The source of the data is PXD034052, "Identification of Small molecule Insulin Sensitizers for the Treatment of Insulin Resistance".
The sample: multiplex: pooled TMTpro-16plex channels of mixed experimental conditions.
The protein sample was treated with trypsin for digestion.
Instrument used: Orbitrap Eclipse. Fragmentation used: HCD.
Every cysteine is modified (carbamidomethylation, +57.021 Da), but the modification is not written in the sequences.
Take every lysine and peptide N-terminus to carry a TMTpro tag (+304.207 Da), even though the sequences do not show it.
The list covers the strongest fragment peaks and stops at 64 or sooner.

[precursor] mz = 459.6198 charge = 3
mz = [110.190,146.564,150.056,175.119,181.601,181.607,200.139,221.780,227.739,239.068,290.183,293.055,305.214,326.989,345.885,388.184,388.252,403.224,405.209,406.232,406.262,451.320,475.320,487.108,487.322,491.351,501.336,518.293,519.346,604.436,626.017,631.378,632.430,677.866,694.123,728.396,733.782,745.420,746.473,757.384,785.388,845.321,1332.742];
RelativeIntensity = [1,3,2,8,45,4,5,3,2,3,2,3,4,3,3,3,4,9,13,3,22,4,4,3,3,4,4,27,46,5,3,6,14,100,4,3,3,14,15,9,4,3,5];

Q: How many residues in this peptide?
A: 9 amino acid residues.

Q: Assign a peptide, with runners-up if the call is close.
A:
1. TLINILTER (prob. 99%)

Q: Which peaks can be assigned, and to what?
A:
175.119: y1+
305.214: whole tag
388.184: y3-NH3+
405.209: y3+
406.262: b1+
491.351: a2+
501.336: b2-H2O+
518.293: y4+
519.346: b2+
604.436: a3+
631.378: y5+
632.430: b3+
728.396: y6-NH3+
745.420: y6+
746.473: b4+

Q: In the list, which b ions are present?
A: b1, b2, b3 and b4.